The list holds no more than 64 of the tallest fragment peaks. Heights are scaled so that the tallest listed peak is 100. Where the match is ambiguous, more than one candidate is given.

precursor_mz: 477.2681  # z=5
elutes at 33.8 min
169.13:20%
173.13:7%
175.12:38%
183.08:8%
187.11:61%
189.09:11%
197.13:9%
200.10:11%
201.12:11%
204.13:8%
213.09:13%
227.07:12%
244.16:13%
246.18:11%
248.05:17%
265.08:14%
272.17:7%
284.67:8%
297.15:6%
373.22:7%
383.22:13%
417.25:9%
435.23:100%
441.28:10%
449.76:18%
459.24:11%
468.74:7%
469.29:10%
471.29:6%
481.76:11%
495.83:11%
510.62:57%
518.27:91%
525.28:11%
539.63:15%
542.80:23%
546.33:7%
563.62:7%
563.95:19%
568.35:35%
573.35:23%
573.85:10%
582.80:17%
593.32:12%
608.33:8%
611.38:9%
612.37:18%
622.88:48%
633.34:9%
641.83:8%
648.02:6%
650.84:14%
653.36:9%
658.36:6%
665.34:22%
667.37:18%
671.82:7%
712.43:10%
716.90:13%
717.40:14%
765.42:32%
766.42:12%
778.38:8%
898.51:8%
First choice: AQKLPDLSPVENKEHKPGPIGK - 99%
Modified residues: none
Chemical formula: C106H176N30O32
Precursor mass error: -1.1 ppm
From protein: Protein PRRC2C (PRRC2C, Q9Y520)
Species: Homo sapiens
Neutral mass: 2381.304 Da
Matched peaks: 183.08: b2-NH3 | 187.11: y2-NH3 | 200.10: b2 | 204.13: y2 | 284.67: y6^2 | 417.25: y8^2 | 441.28: b4 | 471.29: y5 | 510.62: y14^3 | 539.63: y15^3 | 568.35: y6 | 648.02: y18^3 | 653.36: b6 | 658.36: y12-H2O^2 | 667.37: y12^2 | 716.90: y13^2 | 717.40: y13^2 13C | 765.42: y14^2 | 766.42: b14-H2O^2

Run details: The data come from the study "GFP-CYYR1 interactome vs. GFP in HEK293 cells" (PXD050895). The sample is from Homo sapiens. Conditions of this sample: strain: HEK293; material: cell lysate; extract: GFP-Trap affinity pull-down. Cleaved with trypsin. Setup: Q Exactive HF-X, HCD.